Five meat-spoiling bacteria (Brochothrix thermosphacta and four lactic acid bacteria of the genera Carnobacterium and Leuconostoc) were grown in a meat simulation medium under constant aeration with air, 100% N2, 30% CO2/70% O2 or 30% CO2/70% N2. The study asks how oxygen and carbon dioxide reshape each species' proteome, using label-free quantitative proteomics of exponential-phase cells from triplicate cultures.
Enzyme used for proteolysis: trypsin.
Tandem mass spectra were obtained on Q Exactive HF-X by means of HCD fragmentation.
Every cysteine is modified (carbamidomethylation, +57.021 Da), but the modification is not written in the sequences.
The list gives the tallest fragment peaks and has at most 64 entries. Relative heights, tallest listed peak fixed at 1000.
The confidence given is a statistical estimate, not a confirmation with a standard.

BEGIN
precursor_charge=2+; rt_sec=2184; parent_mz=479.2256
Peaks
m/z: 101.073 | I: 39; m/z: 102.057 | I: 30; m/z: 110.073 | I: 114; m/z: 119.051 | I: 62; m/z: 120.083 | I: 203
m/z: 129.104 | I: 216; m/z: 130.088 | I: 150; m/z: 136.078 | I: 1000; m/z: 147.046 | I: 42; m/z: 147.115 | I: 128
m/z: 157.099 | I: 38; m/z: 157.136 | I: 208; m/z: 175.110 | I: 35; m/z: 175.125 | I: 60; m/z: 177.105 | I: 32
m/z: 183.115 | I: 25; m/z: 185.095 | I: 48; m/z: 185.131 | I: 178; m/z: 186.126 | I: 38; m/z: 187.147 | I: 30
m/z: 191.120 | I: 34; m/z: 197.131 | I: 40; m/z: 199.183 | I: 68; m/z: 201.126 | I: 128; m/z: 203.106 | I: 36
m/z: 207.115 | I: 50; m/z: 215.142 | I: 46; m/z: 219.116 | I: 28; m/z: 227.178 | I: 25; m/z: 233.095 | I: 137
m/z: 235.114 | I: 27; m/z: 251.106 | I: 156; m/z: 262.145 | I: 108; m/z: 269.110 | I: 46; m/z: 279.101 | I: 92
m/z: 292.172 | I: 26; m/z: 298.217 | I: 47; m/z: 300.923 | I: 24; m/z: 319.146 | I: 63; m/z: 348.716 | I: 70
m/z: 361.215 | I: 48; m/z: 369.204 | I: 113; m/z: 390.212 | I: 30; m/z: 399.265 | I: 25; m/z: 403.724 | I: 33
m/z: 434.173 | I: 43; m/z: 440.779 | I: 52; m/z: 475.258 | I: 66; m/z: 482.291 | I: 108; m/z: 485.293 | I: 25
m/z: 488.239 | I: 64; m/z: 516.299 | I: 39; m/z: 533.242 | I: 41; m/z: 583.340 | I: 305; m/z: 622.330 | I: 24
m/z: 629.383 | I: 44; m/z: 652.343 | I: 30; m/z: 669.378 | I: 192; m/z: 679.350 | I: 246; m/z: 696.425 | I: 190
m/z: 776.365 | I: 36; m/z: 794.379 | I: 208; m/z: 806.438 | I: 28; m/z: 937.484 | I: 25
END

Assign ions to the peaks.
147.115 y1, 262.145 y2, 361.215 y3, 475.258 y4, 622.330 y5, 679.350 y6, 794.379 y7, 279.101 b2, 129.104 y1-18, 130.088 y1-17, 776.365 y7-18, 251.106 a2, 319.146 internal GFN, 434.173 internal DGFN, 120.083 Imm-F, 136.078 Imm-Y

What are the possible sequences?
YDGFNVDK (confident)
Looks chimeric with: TTAIIMHPSPVNR [z=3] - 203.106 b2, 485.293 y4, 669.378 y6, 806.438 y7, 937.484 y8